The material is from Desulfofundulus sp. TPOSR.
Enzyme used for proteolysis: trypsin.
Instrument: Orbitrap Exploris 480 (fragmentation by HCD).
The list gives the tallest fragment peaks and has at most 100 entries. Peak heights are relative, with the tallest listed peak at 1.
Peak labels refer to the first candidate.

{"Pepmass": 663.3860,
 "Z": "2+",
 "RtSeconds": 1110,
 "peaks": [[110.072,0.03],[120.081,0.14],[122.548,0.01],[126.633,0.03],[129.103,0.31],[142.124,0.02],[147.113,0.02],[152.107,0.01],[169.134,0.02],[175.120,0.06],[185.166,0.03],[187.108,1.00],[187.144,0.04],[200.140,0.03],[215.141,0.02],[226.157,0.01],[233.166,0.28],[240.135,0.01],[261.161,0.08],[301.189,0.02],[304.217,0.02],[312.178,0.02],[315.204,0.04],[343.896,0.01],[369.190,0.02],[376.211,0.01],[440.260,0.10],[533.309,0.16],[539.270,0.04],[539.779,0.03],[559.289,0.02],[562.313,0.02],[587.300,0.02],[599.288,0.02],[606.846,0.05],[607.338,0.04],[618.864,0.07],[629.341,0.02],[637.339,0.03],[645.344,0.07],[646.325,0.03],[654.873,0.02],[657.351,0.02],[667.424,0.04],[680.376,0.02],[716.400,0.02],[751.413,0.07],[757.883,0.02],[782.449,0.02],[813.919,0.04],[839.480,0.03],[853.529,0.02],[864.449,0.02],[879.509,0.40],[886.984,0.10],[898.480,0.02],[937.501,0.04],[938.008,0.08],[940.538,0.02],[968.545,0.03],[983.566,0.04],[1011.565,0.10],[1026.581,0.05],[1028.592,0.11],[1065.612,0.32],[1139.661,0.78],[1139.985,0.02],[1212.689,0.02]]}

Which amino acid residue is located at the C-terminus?
Alanine, symbol A.

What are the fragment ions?
187.108 -> y2 | 315.204 -> y3 | 853.529 -> y8 | 1065.612 -> y10 | 533.309 -> y10(2+) | 1212.689 -> y11 | 606.846 -> y11(2+) | 261.161 -> b2 | 629.341 -> b5 | 839.480 -> b7 | 940.538 -> b8 | 1011.565 -> b9 | 1139.661 -> b10 | 618.864 -> b11(2+) | 233.166 -> a2 | 983.566 -> a9 | 654.873 -> precursor-NH3(2+) | 187.144 -> int. IT-CO | 200.140 -> int. AK | 215.141 -> int. IT | 226.157 -> int. KP | 301.189 -> int. TAK | 369.190 -> int. PDR | 680.376 -> int. PDRPIT | 120.081 -> imm F

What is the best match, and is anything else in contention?
IFPDRPITAKPA, probability 99%

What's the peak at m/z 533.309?
The signal at m/z 533.309 is annotated y10(2+): the last 10 residues (PDRPITAKPA), charge 2+.

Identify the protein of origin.
Large ribosomal subunit protein uL16 (rplP, A0A1M6G8I8, Desulfofundulus thermosubterraneus), residues 69 to 80.

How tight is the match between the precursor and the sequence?
Calculated m/z 663.3824 implies an error of +5.4 ppm.

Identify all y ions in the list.
y2, y3, y8, y10 and y11.